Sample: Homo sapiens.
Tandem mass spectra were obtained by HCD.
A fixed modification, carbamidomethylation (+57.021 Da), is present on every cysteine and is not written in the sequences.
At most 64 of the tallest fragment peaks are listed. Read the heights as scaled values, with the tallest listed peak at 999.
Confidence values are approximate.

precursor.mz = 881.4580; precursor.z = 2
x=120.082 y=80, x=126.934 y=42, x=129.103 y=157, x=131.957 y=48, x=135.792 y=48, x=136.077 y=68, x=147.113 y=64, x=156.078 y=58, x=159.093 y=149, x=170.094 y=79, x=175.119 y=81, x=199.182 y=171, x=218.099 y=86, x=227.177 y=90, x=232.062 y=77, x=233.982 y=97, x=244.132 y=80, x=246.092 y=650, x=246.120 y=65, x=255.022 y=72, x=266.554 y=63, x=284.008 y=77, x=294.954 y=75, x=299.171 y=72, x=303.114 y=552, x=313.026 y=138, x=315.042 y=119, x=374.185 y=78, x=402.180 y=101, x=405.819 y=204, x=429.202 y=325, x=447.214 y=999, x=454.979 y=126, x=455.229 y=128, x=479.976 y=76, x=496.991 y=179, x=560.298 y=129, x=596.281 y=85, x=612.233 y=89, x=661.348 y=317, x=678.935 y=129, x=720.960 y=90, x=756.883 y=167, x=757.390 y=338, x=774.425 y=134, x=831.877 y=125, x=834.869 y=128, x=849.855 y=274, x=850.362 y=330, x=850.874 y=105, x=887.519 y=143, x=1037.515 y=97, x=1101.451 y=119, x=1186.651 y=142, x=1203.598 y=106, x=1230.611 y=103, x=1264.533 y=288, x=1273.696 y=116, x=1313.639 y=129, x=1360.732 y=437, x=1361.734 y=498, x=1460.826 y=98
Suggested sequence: NMGVSSGLELITLPHGH (prob. 0.80) / NMGVSSGLELLTLPHGH (prob. 0.15)
I/L variants: identical fragment masses.
Measured neutral mass: 1760.901 Da
Fragment matches (best match): 156.078 [y1], 218.099 [a2], 244.132 [GVS internal], 246.092 [b2], 303.114 [b3], 374.185 [a4], 402.180 [b4], 429.202 [y4-H2O], 447.214 [y4], 560.298 [y5], 661.348 [y6], 774.425 [y7], 887.519 [y8], 1186.651 [y11], 1273.696 [y12], 1360.732 [y13], 1361.734 [y13 M+1]